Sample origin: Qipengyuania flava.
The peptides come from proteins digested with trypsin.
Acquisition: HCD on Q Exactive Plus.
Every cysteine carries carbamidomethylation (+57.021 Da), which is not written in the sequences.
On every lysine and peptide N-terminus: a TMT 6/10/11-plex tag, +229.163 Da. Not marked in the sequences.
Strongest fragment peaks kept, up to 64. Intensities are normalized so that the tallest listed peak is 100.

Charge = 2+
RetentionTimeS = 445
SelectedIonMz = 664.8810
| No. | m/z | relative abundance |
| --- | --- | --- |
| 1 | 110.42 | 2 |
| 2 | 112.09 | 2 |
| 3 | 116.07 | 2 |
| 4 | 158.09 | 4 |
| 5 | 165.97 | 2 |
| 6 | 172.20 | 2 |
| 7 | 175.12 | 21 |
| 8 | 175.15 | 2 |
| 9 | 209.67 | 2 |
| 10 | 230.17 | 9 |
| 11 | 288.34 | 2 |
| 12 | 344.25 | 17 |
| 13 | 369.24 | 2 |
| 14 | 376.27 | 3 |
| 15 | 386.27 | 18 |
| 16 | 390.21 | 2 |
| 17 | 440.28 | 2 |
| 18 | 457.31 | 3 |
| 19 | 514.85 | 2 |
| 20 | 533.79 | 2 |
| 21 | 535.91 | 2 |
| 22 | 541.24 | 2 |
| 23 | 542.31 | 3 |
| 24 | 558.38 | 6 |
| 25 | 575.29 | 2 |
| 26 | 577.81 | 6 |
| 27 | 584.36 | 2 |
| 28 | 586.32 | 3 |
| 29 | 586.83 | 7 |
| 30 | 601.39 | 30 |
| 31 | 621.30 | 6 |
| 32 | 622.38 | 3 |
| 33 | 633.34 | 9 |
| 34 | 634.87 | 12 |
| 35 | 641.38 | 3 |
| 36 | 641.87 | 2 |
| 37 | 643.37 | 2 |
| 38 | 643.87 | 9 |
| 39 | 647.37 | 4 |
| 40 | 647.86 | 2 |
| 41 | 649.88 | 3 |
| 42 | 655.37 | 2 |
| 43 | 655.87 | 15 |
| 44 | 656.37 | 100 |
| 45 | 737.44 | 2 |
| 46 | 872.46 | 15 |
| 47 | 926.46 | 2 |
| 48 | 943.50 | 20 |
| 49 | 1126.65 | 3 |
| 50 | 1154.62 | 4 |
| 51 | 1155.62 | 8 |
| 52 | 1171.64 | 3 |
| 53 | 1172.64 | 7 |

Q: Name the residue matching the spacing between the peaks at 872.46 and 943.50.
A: The gap comes to 71.04. The residue that fits is alanine (A), residue mass 71.04.

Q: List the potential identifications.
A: RAPSIGQGSAR (98%)

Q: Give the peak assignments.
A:
656.37  p-NH3++
175.12  y1+
943.50  y10+
386.27  b1+
872.46  y9+
655.87  p-H2O++
230.17  intact tag
158.09  y1-NH3+
457.31  b2+
542.31  b9++
112.09  immonium R-NH3
390.21  y4+
737.44  b5-NH3+
926.46  y10-NH3+
575.29  y6+
440.28  b2-NH3+
533.79  b9-NH3++